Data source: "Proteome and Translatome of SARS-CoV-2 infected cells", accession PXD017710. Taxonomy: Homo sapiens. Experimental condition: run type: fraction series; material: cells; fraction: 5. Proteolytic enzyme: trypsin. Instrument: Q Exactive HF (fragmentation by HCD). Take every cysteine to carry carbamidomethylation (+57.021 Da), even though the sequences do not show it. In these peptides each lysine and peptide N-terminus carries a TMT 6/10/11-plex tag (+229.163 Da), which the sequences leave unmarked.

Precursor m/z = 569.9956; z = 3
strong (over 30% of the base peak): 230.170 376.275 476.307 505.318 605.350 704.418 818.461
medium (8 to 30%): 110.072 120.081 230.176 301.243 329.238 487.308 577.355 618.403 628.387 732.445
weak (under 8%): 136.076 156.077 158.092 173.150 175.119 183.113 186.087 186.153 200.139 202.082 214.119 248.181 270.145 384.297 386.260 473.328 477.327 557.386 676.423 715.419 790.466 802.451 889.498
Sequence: VFEVNASNLEK
Confidence: 0.99
Other contenders: none
Modifications: only the fixed ones
Elemental formula: C71[13C]8H128N16[15N]2O23
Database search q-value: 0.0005
Protein: Leucine--tRNA ligase, cytoplasmic (LARS1, Q9P2J5)
Position in protein: 29-39
Organism: Homo sapiens
Measured neutral mass: 1706.965 Da
Order not fixed by the main ion series: none
Marked peaks: 120.081 [immonium F]; 158.092 [internal NA-CO]; 186.087 [internal NA]; 202.082 [internal SN]; 214.119 [internal VN]; 230.170 [whole tag]; 301.243 [a1]; 329.238 [b1]; 376.275 [y1]; 476.307 [b2]; 487.308 [y2-H2O]; 505.318 [y2]; 577.355 [a3]; 605.350 [b3]; 618.403 [y3]; 676.423 [a4]; 704.418 [b4]; 715.419 [y4-NH3]; 732.445 [y4]; 790.466 [a5]; 802.451 [y5-NH3]; 818.461 [b5]; 889.498 [b6]